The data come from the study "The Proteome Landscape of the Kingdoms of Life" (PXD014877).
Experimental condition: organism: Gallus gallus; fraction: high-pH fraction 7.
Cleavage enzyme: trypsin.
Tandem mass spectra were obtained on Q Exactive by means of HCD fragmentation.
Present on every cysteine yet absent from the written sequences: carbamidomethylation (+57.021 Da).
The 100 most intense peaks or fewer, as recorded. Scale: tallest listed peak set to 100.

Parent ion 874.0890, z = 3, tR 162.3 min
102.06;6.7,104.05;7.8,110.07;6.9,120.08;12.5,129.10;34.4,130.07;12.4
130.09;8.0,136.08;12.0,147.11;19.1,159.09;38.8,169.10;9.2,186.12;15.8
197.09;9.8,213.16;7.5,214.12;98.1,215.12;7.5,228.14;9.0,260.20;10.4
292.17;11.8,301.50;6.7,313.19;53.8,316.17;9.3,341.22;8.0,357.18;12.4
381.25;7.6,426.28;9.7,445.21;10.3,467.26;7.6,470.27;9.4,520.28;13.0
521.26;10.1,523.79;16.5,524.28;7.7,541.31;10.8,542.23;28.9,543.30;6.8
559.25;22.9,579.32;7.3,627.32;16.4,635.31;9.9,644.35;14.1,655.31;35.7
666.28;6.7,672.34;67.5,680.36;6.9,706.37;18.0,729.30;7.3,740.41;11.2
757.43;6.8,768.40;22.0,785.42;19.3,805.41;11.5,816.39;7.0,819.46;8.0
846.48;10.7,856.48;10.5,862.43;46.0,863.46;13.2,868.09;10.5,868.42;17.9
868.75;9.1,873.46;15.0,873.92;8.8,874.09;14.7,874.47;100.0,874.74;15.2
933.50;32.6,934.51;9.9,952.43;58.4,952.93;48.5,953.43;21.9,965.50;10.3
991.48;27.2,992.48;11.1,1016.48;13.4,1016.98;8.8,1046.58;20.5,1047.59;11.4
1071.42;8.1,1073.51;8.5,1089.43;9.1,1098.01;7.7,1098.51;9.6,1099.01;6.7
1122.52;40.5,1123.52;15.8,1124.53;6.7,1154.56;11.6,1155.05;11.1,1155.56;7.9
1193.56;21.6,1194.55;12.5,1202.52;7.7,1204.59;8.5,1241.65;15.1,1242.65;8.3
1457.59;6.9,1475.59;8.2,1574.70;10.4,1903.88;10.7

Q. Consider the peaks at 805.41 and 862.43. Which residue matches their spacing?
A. Spacing 57.02 -> glycine (G), residue mass 57.02.

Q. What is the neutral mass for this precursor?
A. Taking the proton mass 1.00728 off the m/z and then multiplying by 3 gives 2619.245 Da.

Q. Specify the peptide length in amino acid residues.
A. The peptide has 23 residues.

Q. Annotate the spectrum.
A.
  102.06 imm. E
  104.05 imm. M
  129.10 y1-H2O
  130.09 y1-NH3
  136.08 imm. Y
  147.11 y1
  159.09 imm. W
  186.12 a2
  197.09 b2-NH3
  213.16 internal-VI
  214.12 b2
  215.12 b2 13C
  228.14 internal-GGL
  260.20 y2
  292.17 internal-YK
  313.19 b3
  357.18 internal-EGGL
  426.28 b4
  520.28 y4
  635.31 y5
  805.41 y7
  862.43 y8
  868.09 precursor-H2O³⁺
  868.42 precursor-H2O³⁺ 13C
  868.75 precursor-H2O³⁺ 13C2
  952.43 y17²⁺
  952.93 y17²⁺ 13C
  953.43 y17²⁺ 13C2
  991.48 y9
  992.48 y9 13C
  1016.48 y18²⁺
  1016.98 y18²⁺ 13C
  1098.01 y19²⁺
  1098.51 y19²⁺ 13C
  1099.01 y19²⁺ 13C2
  1122.52 y10
  1123.52 y10 13C
  1124.53 y10 13C2
  1154.56 y20²⁺
  1193.56 y11
  1194.55 y11 13C
  1241.65 b11
  1903.88 y17

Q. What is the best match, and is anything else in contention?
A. VNVIYKPPSENWAMEGGLDMEIK
Match confidence: probable

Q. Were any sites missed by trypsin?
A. None present.